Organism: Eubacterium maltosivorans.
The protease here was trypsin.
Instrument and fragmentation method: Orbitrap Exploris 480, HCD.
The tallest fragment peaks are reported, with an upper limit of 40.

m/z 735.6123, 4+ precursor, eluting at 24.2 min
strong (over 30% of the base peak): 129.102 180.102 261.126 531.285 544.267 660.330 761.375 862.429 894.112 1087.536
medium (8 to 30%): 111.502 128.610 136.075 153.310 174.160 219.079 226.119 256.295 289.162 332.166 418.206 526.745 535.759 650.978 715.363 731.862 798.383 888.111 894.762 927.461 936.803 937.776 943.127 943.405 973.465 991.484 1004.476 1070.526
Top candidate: IM[+15.9949]AETLEKNAIDKSEYPQTTELENR - highly likely
Elemental formula: C124H203N33O47S; Error: -1.0 ppm; Bonds covered: 10 of 24; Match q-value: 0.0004; Species: Eubacterium maltosivorans; Precursor neutral mass: 2938.420 Da
Assigned peaks: imm. Y (136.075) | internal M[+15.9949]A (219.079) | internal PQ (226.119) | b2+ (261.126) | y2+ (289.162) | b3+ (332.166) | y3+ (418.206) | y4+ (531.285) | y9-NH3++ (535.759) | y9++ (544.267) | y5+ (660.330) | y6+ (761.375) | y7+ (862.429) | y8-NH3+ (973.465) | y17++ (1004.476) | y9-NH3+ (1070.526) | y9+ (1087.536)